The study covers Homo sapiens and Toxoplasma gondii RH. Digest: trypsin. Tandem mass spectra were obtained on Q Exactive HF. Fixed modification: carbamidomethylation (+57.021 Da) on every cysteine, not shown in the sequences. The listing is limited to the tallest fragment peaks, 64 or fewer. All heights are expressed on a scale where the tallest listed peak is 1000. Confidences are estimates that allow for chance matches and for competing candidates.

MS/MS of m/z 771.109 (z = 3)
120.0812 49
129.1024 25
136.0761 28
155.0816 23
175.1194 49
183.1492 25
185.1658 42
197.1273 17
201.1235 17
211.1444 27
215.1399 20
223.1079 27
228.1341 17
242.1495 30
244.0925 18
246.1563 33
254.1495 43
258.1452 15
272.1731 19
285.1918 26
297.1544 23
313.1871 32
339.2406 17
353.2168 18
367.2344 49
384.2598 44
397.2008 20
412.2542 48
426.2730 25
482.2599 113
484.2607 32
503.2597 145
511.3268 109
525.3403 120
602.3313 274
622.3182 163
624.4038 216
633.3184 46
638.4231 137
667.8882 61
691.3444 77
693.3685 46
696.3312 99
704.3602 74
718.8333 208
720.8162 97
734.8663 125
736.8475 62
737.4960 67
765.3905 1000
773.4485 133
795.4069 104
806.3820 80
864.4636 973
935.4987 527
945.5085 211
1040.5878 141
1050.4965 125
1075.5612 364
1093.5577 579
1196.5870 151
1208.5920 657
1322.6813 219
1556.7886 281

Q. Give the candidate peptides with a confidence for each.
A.
1. VLVAGALLPGVLDGTAVYVQEAR	firm, 99%

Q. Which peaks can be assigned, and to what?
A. y1 175.1194; y2 246.1563; y4 503.2597; y5 602.3313; y6 765.3905; y7 864.4636; y8 935.4987; y10 1093.5577; y11 1208.5920; b6 511.3268; b7 624.4038; b8 737.4960; y10-H2O 1075.5612; a2 185.1658; int. PG 155.0816; int. LP-CO 183.1492; int. LP 211.1444; int. VQ 228.1341; int. GAL 242.1495; int. PGV 254.1495; int. AGAL 313.1871; int. LPGV 367.2344; int. PGVLD 482.2599; imm(Y) 136.0761

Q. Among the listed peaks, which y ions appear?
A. y1, y2, y4, y5, y6, y7, y8, y10 and y11.